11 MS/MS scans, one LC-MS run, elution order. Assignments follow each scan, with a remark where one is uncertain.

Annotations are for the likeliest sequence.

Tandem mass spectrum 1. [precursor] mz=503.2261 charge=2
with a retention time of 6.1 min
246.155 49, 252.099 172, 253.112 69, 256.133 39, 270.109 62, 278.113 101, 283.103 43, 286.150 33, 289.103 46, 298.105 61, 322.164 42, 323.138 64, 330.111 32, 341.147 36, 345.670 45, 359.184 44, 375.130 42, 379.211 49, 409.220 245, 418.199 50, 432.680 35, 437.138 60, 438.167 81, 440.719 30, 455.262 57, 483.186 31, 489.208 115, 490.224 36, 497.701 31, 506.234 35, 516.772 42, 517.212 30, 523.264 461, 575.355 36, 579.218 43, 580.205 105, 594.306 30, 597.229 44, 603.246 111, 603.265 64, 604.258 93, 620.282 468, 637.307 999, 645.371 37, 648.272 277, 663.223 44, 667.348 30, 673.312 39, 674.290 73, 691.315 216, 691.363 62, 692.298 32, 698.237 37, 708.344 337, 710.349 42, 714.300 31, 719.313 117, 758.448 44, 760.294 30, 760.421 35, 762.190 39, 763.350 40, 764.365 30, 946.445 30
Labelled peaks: 246.155 -> y2 +AR, 409.220 -> y3 +Y, 523.264 -> y4 +N, 637.307 -> y5 +N, 708.344 -> y6 +A, 298.105 -> b3 +ED(-18.01)A, 483.186 -> b5 +AN, 597.229 -> b6 +N, 760.294 -> b7 +Y, 506.234 -> y4-NH3, 620.282 -> y5-NH3, 691.315 -> y6-NH3, 579.218 -> b6-H2O, 580.205 -> b6-NH3, 270.109 -> a3, 278.113 -> internal-NY
Interpretation: ED(-18.01)AANNYAR [45%]; alternatively E(-18.01)DAANNYAR [40%]
These differ only in where the modification sits.

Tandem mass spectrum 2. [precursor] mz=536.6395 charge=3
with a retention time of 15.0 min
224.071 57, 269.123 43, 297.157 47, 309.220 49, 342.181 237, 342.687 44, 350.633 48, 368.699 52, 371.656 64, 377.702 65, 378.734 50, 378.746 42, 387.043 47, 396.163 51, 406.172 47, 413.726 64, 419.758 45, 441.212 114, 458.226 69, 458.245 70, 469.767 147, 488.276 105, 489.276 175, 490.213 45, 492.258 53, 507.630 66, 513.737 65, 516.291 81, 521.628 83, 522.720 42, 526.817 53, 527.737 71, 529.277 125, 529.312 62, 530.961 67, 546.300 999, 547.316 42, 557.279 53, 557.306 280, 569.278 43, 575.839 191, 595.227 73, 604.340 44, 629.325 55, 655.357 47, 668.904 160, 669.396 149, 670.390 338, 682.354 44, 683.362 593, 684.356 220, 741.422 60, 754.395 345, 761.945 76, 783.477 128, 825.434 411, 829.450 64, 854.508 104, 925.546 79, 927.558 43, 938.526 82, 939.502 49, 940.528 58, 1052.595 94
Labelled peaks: 489.276 -> y4, 546.300 -> y5 +G, 683.362 -> y6 +H, 342.181 -> y6^2, 754.395 -> y7 +A, 377.702 -> y7^2, 825.434 -> y8 +A, 938.526 -> y9 +I, 469.767 -> y9^2, 575.839 -> y11^2 +VL, 507.630 -> y14^3 +GQK(+57.02), 458.245 -> b4, 557.306 -> b5 +V, 670.390 -> b6 +L, 783.477 -> b7 +I, 854.508 -> b8 +A, 925.546 -> b9 +A, 529.277 -> y5-NH3, 368.699 -> y7-H2O^2, 441.212 -> b4-NH3, 529.312 -> a5, 530.961 -> parent-NH3^3, 396.163 -> internal-HGNS
Interpretation: SGQK(+57.02)VLIAAHGNSLR [65%]

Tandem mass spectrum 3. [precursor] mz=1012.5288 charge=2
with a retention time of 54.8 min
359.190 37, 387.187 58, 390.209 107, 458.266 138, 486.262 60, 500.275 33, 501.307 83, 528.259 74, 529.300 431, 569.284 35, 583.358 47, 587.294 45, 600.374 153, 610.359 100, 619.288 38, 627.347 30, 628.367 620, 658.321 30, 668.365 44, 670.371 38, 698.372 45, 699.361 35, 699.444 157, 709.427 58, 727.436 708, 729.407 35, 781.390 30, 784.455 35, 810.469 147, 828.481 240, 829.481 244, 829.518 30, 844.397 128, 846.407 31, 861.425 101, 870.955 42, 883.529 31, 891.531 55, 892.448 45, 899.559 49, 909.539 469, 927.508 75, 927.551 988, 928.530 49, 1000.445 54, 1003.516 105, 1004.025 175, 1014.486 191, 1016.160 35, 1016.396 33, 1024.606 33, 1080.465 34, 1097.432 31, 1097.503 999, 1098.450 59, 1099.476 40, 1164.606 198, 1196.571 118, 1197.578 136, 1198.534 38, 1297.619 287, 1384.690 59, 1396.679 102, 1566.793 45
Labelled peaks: 390.209 -> y3 +SQR, 619.288 -> y5 +ND, 1000.445 -> y8 +AYF, 1097.503 -> y9 +P, 1196.571 -> y10 +V, 1297.619 -> y11 +T, 1396.679 -> y12 +V, 1566.793 -> y14 +AV, 458.266 -> b4, 529.300 -> b5 +A, 628.367 -> b6 +V, 727.436 -> b7 +V, 828.481 -> b8 +T, 927.551 -> b9 +V, 1024.606 -> b10 +P, 1080.465 -> y9-NH3, 610.359 -> b6-H2O, 709.427 -> b7-H2O, 810.469 -> b8-H2O, 909.539 -> b9-H2O, 501.307 -> a5, 600.374 -> a6, 699.444 -> a7, 899.559 -> a9, 1003.516 -> parent-H2O^2, 1004.025 -> parent-NH3^2, 829.481 -> b8 isotope, 1197.578 -> y10 isotope
Interpretation: TIKDAVVTVPAYFNDSQR [80%]; alternatively KISEAVVTVPAYFNDSQR [10%]
The fragments do not clearly separate these candidates.

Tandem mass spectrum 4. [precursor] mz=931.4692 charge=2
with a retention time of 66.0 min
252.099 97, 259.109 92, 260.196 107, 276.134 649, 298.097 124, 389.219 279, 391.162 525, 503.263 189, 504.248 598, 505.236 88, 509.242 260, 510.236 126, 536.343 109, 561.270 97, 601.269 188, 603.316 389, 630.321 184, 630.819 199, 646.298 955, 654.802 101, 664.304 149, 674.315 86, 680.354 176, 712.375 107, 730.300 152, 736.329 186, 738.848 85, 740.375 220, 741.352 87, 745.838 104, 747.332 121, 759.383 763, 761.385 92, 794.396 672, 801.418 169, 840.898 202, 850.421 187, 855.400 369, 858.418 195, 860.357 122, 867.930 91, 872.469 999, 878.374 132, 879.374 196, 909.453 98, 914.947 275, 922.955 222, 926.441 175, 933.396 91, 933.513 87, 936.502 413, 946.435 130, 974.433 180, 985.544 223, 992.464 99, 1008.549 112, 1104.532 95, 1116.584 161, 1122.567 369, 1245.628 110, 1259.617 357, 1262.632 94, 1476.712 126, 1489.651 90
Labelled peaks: 260.196 -> y2 +LK, 536.343 -> y4 +YI, 936.502 -> y8, 1122.567 -> y10 +DA, 1259.617 -> y11 +H, 630.321 -> y11^2, 391.162 -> b3 +DFQ, 504.248 -> b4 +I, 603.316 -> b5 +V, 740.375 -> b6 +H, 855.400 -> b7 +D, 926.441 -> b8 +A, 1489.651 -> b13, 858.418 -> b15^2 +IL, 654.802 -> b12-H2O^2, 736.329 -> b13-H2O^2, 712.375 -> a6, 922.955 -> parent-NH3^2, 389.219 -> internal-FQI, 630.819 -> y11^2 isotope
Interpretation: DFQIVHDAPSDTYILK [75%]

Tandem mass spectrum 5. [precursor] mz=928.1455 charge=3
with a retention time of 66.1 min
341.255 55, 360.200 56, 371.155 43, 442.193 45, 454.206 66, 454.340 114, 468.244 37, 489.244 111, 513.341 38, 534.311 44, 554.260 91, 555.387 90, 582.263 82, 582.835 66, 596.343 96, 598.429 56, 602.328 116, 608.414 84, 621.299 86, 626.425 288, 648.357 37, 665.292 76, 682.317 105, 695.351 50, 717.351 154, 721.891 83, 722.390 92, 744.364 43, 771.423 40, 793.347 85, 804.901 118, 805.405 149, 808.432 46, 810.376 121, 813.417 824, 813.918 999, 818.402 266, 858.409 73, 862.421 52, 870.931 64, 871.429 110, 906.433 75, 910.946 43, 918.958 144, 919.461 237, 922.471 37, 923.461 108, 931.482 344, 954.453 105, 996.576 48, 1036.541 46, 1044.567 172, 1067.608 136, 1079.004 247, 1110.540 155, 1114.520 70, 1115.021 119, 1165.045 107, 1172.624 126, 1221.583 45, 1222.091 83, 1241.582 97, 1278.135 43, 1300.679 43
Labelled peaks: 468.244 -> y4, 596.343 -> y5 +K, 954.453 -> y8 +NED, 1110.540 -> y10 +GV, 1241.582 -> y11 +M, 621.299 -> y11^2, 744.364 -> y13^2 +FV, 858.409 -> y15^2 +PM, 1079.004 -> y20^2, 1114.520 -> y21^2 +A, 1165.045 -> y22^2 +T, 1221.583 -> y23^2 +I, 341.255 -> b3 +K(+14.02)VV, 454.340 -> b4 +I, 555.387 -> b5 +T, 626.425 -> b6 +A, 996.576 -> b10, 1067.608 -> b11 +A, 534.311 -> b11^2, 582.835 -> b12^2 +P, 648.357 -> b13^2 +M, 721.891 -> b14^2 +F, 771.423 -> b15^2 +V, 1036.541 -> b20^2, 608.414 -> b6-H2O, 598.429 -> a6, 922.471 -> parent-NH3^3, 371.155 -> internal-PSAD, 442.193 -> internal-PSADA, 722.390 -> b14^2 isotope, 1115.021 -> y21^2 isotope, 1222.091 -> y23^2 isotope
Interpretation: K(+14.02)VVITAPSADAPMFVMGVNEDKYTGK [80%]

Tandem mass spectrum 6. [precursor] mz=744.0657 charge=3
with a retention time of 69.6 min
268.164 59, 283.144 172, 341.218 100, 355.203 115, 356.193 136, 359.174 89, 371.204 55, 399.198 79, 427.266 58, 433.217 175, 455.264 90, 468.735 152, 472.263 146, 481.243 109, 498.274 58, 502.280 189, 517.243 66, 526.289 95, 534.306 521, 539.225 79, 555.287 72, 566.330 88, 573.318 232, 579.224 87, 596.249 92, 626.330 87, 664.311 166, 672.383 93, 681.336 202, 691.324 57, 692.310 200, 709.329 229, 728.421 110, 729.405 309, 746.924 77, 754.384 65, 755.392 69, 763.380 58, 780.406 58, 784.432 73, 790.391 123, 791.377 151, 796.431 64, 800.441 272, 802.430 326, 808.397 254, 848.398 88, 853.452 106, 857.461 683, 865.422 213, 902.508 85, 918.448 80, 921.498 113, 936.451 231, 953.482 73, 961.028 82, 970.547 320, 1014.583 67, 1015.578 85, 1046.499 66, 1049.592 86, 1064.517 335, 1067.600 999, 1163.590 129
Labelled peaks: 355.203 -> y3 +AHK, 502.280 -> y4 +F, 573.318 -> y5 +A, 672.383 -> y6 +V, 729.405 -> y7 +G, 800.441 -> y8 +A, 857.461 -> y9 +G, 970.547 -> y10 +L, 1067.600 -> y11 +P, 534.306 -> y11^2, 539.225 -> b5, 596.249 -> b6 +G, 709.329 -> b7 +I, 808.397 -> b8 +V, 865.422 -> b9 +G, 936.451 -> b10 +A, 1064.517 -> b11 +Q, 1163.590 -> b12 +V, 579.224 -> b6-NH3, 691.324 -> b7-H2O, 692.310 -> b7-NH3, 790.391 -> b8-H2O, 791.377 -> b8-NH3, 848.398 -> b9-NH3, 918.448 -> b10-H2O, 1046.499 -> b11-H2O, 283.144 -> a2, 681.336 -> a7, 780.406 -> a8, 268.164 -> internal-PLG, 341.218 -> internal-IVGA, 356.193 -> internal-VGAQ
Interpretation: FYGGNGIVGAQVPLGAGVAFAHK [99%]
PTMs: none
Theoretical neutral mass: 2229.1695 Da
Backbone bonds with an ion: 16 of 22

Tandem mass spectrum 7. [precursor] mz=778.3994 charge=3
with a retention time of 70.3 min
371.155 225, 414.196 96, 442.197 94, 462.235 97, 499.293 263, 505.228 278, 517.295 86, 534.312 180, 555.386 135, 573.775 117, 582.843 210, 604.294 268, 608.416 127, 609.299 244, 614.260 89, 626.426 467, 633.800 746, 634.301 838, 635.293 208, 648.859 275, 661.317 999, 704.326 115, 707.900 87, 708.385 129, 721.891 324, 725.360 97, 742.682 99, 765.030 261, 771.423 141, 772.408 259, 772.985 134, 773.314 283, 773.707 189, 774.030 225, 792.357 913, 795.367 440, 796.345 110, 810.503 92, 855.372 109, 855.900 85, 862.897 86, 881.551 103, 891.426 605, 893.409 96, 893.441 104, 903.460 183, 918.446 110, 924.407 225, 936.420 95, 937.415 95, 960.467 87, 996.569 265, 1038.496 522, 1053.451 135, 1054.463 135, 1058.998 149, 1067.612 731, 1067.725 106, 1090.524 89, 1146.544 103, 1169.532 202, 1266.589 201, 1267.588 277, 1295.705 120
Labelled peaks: 505.228 -> y4, 604.294 -> y5 +V, 661.317 -> y6 +G, 792.357 -> y7 +M, 891.426 -> y8 +V, 1038.496 -> y9 +F, 1169.532 -> y10 +M, 1266.589 -> y11 +P, 633.800 -> y11^2, 555.386 -> b5, 626.426 -> b6 +A, 810.503 -> b8 +PS, 881.551 -> b9 +A, 996.569 -> b10 +D, 1067.612 -> b11 +A, 534.312 -> b11^2, 582.843 -> b12^2 +P, 1295.705 -> b13 +M, 721.891 -> b14^2 +F, 771.423 -> b15^2 +V, 608.416 -> b6-H2O, 772.408 -> parent-H2O^3, 371.155 -> internal-PSAD, 442.197 -> internal-PSADA, 634.301 -> y11^2 isotope, 1267.588 -> y11 isotope
Interpretation: K(+14.02)VVITAPSADAPMFVMGVNEDK [85%]
PTMs: methylation on K1
Theoretical neutral mass: 2332.1807 Da
Backbone bonds with an ion: 13 of 21

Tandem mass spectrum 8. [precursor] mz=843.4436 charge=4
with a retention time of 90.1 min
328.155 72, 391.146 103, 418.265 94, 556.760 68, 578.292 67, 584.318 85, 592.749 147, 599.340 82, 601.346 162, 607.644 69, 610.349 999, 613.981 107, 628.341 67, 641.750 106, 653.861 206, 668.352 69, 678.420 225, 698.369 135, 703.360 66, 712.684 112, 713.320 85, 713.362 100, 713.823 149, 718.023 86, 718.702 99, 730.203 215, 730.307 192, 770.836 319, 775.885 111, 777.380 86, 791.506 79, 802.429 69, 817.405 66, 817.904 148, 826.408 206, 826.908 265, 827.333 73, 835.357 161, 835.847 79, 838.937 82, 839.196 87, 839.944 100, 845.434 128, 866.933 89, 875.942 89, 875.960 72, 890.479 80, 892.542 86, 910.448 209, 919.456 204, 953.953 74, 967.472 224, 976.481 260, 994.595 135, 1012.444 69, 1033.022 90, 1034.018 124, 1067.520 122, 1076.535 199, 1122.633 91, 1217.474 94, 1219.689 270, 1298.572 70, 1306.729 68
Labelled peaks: 418.265 -> y4, 678.420 -> y6 +FI, 791.506 -> y7 +L, 892.542 -> y8 +T, 1122.633 -> y10 +ET, 1219.689 -> y11 +P, 610.349 -> y11^2, 1306.729 -> y12 +S, 653.861 -> y12^2, 976.481 -> b18^2, 1033.022 -> b19^2 +L, 1076.535 -> b20^2 +S, 718.023 -> b20^3, 601.346 -> y11-H2O^2, 967.472 -> b18-H2O^2, 1067.520 -> b20-H2O^2, 838.937 -> parent-H2O^4, 839.196 -> parent-NH3^4
Interpretation: AHFVS(+27.99)NIDGTHISETVSKLSPETTLFIIASK [5%]; alternatively AHFVSNIDGTHIS(+27.99)ETVSKLSPETTLFIIASK [5%]; alternatively AHFVSNIDGTHISETVS(+27.99)KLSPETTLFIIASK [5%]; alternatively AHFVSNIDGT(+27.99)HISETVSKLSPETTLFIIASK [5%]
These differ only in where the modification sits.

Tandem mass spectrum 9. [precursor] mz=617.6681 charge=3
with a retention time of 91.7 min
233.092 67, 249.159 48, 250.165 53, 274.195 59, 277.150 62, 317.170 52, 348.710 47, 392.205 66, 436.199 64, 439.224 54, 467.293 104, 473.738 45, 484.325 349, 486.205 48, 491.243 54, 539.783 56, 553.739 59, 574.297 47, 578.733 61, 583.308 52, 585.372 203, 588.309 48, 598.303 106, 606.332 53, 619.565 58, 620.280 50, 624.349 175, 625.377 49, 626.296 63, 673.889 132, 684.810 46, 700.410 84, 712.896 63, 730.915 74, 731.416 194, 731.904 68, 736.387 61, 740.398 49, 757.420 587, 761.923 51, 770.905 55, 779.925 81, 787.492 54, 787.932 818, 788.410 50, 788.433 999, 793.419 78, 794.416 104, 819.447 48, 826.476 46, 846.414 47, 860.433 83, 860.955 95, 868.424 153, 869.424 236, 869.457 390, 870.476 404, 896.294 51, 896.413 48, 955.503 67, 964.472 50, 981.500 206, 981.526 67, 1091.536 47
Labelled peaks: 484.325 -> y4, 585.372 -> y5 +T, 700.410 -> y6 +D, 757.420 -> y7 +G, 624.349 -> y11^2, 673.889 -> y12^2 +V, 730.915 -> y13^2 +N, 787.932 -> y14^2 +N, 869.457 -> y15^2 +Y, 277.150 -> b2 +IY, 868.424 -> b7, 981.500 -> b8 +L, 467.293 -> y4-NH3, 740.398 -> y7-NH3, 860.955 -> y15-NH3^2, 964.472 -> b8-NH3, 249.159 -> a2, 788.433 -> y14^2 isotope
Interpretation: IYNNVLELIGDTPLVR with a sodium ion in place of a proton (+21.982 Da); the site is not settled [90%]

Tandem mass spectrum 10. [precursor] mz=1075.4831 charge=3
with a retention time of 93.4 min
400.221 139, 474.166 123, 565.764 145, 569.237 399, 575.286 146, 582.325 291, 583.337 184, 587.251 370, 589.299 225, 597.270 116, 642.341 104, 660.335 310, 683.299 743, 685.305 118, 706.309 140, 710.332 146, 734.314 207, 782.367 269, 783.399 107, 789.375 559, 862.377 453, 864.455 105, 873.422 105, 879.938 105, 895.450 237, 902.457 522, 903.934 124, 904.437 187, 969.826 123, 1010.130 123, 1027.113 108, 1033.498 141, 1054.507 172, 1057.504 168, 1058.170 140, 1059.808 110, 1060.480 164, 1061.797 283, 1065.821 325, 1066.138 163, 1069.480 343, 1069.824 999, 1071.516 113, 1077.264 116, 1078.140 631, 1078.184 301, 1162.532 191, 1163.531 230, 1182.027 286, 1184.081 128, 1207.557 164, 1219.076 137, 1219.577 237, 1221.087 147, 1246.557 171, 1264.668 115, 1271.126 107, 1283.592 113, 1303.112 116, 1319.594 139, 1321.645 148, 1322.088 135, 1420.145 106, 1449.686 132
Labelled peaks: 1207.557 -> y10, 1182.027 -> y21^2, 1319.594 -> y23^2 +FQ, 474.166 -> b4, 587.251 -> b5 +L, 734.314 -> b6 +F, 862.377 -> b7 +Q, 575.286 -> y5-NH3, 569.237 -> b5-H2O, 1069.480 -> parent-H2O^3, 1069.824 -> parent-NH3^3
Interpretation: C(+57.02)PESLFQPSFLGM(+15.99)EVAGIHETTFNSIMK with a calcium ion in place of two protons (+37.947 Da); the site is not settled [35%]

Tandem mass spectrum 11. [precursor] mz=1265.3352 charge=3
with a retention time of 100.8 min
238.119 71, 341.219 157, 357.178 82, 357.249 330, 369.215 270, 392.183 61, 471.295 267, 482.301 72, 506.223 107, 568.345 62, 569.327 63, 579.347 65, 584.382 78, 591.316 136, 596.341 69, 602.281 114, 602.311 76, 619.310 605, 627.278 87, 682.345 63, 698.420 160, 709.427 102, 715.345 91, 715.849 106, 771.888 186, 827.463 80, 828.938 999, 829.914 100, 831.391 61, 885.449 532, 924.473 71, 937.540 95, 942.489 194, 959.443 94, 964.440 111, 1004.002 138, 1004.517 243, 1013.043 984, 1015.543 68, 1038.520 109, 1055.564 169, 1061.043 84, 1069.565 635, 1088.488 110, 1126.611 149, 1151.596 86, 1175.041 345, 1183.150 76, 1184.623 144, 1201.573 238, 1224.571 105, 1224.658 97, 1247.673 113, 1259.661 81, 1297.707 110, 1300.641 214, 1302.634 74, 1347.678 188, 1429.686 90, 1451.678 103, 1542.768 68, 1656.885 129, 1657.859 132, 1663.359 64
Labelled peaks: none
Interpretation: no reliable match

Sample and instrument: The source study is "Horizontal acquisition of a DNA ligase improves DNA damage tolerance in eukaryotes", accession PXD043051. The sample was prepared from Adineta vaga. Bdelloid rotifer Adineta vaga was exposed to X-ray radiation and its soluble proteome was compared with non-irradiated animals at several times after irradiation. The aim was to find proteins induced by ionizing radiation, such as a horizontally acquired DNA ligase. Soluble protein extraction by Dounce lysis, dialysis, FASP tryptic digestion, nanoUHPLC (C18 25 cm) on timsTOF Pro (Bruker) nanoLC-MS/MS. The sample: material: whole animal soluble protein extract. The proteins were cleaved with trypsin. Run on timsTOF Pro.